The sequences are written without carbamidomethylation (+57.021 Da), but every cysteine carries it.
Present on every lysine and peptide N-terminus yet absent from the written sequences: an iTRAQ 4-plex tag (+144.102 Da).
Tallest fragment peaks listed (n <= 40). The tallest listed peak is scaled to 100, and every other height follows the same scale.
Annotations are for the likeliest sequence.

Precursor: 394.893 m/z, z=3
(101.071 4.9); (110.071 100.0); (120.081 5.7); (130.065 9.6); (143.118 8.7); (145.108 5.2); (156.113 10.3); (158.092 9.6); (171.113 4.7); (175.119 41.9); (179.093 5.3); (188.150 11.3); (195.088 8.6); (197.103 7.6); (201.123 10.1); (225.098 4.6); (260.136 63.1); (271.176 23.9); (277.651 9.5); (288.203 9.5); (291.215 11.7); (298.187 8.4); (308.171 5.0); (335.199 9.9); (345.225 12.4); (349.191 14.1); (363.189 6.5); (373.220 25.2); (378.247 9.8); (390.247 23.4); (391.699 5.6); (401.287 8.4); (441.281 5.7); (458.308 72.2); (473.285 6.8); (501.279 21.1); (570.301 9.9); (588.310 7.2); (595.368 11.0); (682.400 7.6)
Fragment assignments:
175.12  y1
288.20  y2
401.29  y3
458.31  y4
595.37  y5
298.19  y5 2+
682.40  y6
260.14  b1
373.22  b2
501.28  b3
588.31  b4
363.19  b5 2+
391.70  b6 2+
158.09  y1-NH3
271.18  y2-NH3
441.28  y4-NH3
570.30  b4-H2O
345.23  a2
473.29  a3
143.12  internal GI-CO
171.11  internal GI
195.09  internal HG
197.10  internal SH-CO
225.10  internal SH
308.17  internal HGI
101.07  imm(Q)
110.07  imm(H)
145.11  tag ion
Interpretation: DIQSHGIIR [high, 99%]
Formula: C48[13C]3H87N16[15N]O15 | Matched intensity: 79% | Bonds covered: 8 of 8 | Protein match: F-actin-capping protein subunit alpha-3 (Capza3, P70190) | Protein positions: 103-111 | Neutral mass: 1181.657 Da | Stretches of unproven order: none

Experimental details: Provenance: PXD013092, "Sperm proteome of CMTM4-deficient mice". Sample organism: Mus musculus. The sample: material: sperm; itraq mix: Cmtm4 knockout and wild type. The digest was prepared with trypsin. Which instrument? Q Exactive.